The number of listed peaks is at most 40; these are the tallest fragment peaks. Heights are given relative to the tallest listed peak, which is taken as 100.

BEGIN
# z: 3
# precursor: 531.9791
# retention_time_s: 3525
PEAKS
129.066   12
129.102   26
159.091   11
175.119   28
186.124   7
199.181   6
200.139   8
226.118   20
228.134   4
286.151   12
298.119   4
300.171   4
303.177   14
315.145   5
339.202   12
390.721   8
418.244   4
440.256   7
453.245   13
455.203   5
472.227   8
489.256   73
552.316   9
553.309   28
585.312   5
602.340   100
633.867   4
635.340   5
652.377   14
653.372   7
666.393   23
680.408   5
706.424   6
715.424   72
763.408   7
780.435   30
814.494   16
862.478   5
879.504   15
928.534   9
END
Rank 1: GAAKPQLNVLLWQR
Est. probability: 99%
Lower-ranked matches: none close
Mods: none | Formula: C73H120N22O18 | Monoisotopic mass: 1592.9151 Da | Neutral mass: 1592.915 Da | Residues whose order the peaks leave open: G1-A2, A3-K4, P5-Q6
Labelled peaks: {"b2": 129.066, "imm W": 159.091, "y1": 175.119, "internal AK": 200.139, "internal PQ": 226.118, "internal LN": 228.134, "y2-NH3": 286.151, "internal LW": 300.171, "y2": 303.177, "internal WQ": 315.145, "internal PQL": 339.202, "b8(2+)": 390.721, "b9(2+)": 440.256, "internal PQLN": 453.245, "y3-NH3": 472.227, "y3": 489.256, "internal PQLNV": 552.316, "b6": 553.309, "y4-NH3": 585.312, "y4": 602.340, "y10(2+)": 633.867, "b7": 666.393, "y5": 715.424, "b8-NH3": 763.408, "b8": 780.435, "y6": 814.494, "b9-NH3": 862.478, "b9": 879.504, "y7": 928.534}

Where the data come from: Sample source (organism): Mycobacterium tuberculosis TBR27. Membrane fractions pelleted, SDS-PAGE short run, in-gel trypsin digestion; nanoLC on C18 column, 150 min gradient, Q Exactive DDA, HCD. Sample conditions: material: inner membrane domain fraction; medium: Middlebrook 7H9 with OADC. enzyme=trypsin. Acquisition was done on Q Exactive.